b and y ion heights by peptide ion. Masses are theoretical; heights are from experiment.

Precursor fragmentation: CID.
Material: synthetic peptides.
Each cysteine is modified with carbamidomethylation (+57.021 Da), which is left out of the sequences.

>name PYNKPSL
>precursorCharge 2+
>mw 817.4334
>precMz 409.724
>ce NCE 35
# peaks
558.325 = 999 [y5]
721.388 = 480 [y6]
261.123 = 270 [b2]
316.187 = 230 [y3]
344.177 = 130 [b6++]
444.282 = 110 [y4]
375.166 = 90 [b3]
503.261 = 70 [b4]
687.346 = 50 [b6]
219.134 = 40 [y2]
132.102 = 30 [y1]
300.661 = 30 [b5++]
600.314 = 30 [b5]
279.666 = 10 [y5++]
$$$$

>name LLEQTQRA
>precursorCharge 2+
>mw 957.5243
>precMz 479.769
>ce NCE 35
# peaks
732.363 = 999 [y6]
227.175 = 460 [b2]
435.246 = 450 [b7++]
603.321 = 300 [y5]
366.685 = 200 [y6++]
374.215 = 160 [y3]
475.262 = 150 [y4]
246.156 = 130 [y2]
356.218 = 130 [b3]
423.227 = 90 [y7++]
585.324 = 80 [b5]
713.383 = 50 [b6]
845.448 = 40 [y7]
$$$$

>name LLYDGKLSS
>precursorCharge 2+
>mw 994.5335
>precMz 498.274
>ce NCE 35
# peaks
769.373 = 999 [y7]
227.175 = 330 [b2]
606.309 = 130 [y6]
385.190 = 80 [y7++]
491.282 = 80 [y5]
390.239 = 70 [b3]
434.261 = 40 [y4]
445.753 = 40 [b8++]
803.466 = 40 [b7]
890.498 = 40 [b8]
441.732 = 20 [y8++]
505.266 = 20 [b4]
882.457 = 20 [y8]
193.082 = 10 [y2]
690.382 = 10 [b6]
$$$$

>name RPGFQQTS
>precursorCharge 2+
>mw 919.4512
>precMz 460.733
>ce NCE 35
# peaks
408.212 = 999 [b7++]
714.368 = 190 [b6]
254.161 = 130 [b2]
207.098 = 90 [y2]
586.310 = 70 [b5]
815.416 = 70 [b7]
357.688 = 40 [b6++]
335.156 = 30 [y3]
667.305 = 30 [y6]
764.357 = 20 [y7]
311.183 = 10 [b3]
$$$$

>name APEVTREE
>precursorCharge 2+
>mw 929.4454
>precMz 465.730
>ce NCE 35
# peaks
430.211 = 999 [y7++]
762.363 = 270 [y6]
534.252 = 260 [y4]
633.320 = 220 [y5]
433.204 = 170 [y3]
298.140 = 110 [b3]
397.208 = 100 [b4]
169.097 = 80 [b2]
392.203 = 50 [b7++]
654.357 = 50 [b6]
783.400 = 30 [b7]
277.103 = 20 [y2]
498.256 = 20 [b5]
148.060 = 10 [y1]
381.685 = 10 [y6++]
859.416 = 10 [y7]
$$$$

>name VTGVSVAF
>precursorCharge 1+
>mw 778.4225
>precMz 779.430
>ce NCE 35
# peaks
543.314 = 999 [b6]
614.351 = 839 [b7]
444.245 = 240 [b5]
579.314 = 173 [y6]
423.224 = 146 [y4]
357.213 = 107 [b4]
258.145 = 53 [b3]
680.361 = 40 [y7]
237.123 = 27 [y2]
522.292 = 27 [y5]
$$$$

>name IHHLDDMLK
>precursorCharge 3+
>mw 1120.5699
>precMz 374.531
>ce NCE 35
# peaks
504.750 = 999 [y8++]
366.177 = 210 [b6++]
308.664 = 160 [b5++]
388.209 = 130 [b3]
506.264 = 130 [y4]
436.221 = 100 [y7++]
621.291 = 100 [y5]
391.237 = 80 [y3]
862.388 = 80 [b7]
431.697 = 70 [b7++]
147.113 = 60 [y1]
488.239 = 60 [b8++]
251.150 = 50 [b2]
130.602 = 40 [y2++]
734.375 = 40 [y6]
260.197 = 30 [y2]
367.691 = 20 [y6++]
731.347 = 20 [b6]
$$$$

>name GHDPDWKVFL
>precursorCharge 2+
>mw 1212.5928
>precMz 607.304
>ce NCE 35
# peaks
541.756 = 999 [b9++]
904.493 = 709 [y7]
1019.520 = 420 [y8]
310.115 = 410 [b3]
935.437 = 290 [b8]
279.170 = 280 [y2]
692.413 = 260 [y5]
522.194 = 240 [b5]
468.222 = 230 [b8++]
195.088 = 210 [b2]
708.274 = 190 [b6]
836.369 = 170 [b7]
506.334 = 80 [y4]
510.263 = 60 [y8++]
578.793 = 60 [y9++]
261.601 = 30 [b5++]
378.239 = 30 [y3]
1082.505 = 30 [b9]
418.688 = 20 [b7++]
$$$$

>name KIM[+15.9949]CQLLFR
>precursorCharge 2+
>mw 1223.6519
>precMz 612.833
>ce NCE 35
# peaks
983.480 = 999 [y7]
836.445 = 677 [y6]
1096.564 = 580 [y8]
548.355 = 467 [y4]
549.252 = 354 [b4]
322.187 = 338 [y2]
435.271 = 274 [y3]
676.414 = 242 [y5]
903.479 = 242 [b7]
492.244 = 193 [y7++]
1050.547 = 161 [b8]
242.186 = 129 [b2]
790.395 = 129 [b6]
677.311 = 97 [b5]
389.222 = 48 [b3]
418.726 = 48 [y6++]
175.119 = 32 [y1]
525.777 = 32 [b8++]
274.681 = 16 [y4++]
452.243 = 16 [b7++]
$$$$